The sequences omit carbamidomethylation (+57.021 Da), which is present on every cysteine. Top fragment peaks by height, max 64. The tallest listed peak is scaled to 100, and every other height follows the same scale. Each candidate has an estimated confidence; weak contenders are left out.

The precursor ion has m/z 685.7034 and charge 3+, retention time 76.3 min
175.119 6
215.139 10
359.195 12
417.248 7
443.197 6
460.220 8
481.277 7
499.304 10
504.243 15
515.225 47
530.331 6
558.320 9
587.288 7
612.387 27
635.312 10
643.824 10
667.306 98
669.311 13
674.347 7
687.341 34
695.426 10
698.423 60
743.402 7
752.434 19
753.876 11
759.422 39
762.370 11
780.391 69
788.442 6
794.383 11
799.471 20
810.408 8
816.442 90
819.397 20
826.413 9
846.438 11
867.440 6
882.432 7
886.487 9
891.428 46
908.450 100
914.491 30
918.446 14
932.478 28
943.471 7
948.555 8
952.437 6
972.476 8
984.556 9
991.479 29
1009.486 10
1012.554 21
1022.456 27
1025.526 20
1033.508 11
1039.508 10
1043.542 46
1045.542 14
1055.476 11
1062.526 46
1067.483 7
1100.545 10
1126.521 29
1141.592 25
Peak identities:
| m/z | ion |
|---|---|
| 417.248 | y4 |
| 530.331 | y5 |
| 698.423 | y7 |
| 799.471 | y8 |
| 914.491 | y9 |
| 1043.542 | y10 |
| 499.304 | b4 |
| 612.387 | b5 |
| 759.422 | b6 |
| 816.442 | b7 |
| 1012.554 | b9 |
| 1025.526 | y10-H2O |
| 695.426 | b6-CH4SO |
| 481.277 | int(PAIQA) |
Leading candidate: RLQTLM(ox)GPVEDTPAIQAAK (prob. 99%)
Monoisotopic mass: 2054.0830 Da; Explained intensity: 29%; Backbone bonds with an ion: 10 of 18; Measured neutral mass: 2054.088 Da; Order taken from the database: R1-T4, P8-V9, P13-A14, Q16-K19
Probable co-eluting peptide: ELAM(ox)QIYEEAR (2+), giving y1 175.119, y4 504.243, y5 667.306, y6 780.391, y7 908.450, y9 1126.521

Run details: Species in the dataset: Homo sapiens and Toxoplasma gondii RH. The sample: strain: RH AP2XII-1 mAID / AP2XI-2 mAID; material: infected human foreskin fibroblast cells; genotype: AP2XII-1 and AP2XI-2 conditional double knockdown (auxin-inducible degron); treatment: indole-3-acetic acid (AP2 depletion); time: 48 h; medium: DMEM with 10% fetal bovine serum. The protease here was trypsin. MS/MS acquired on Q Exactive HF.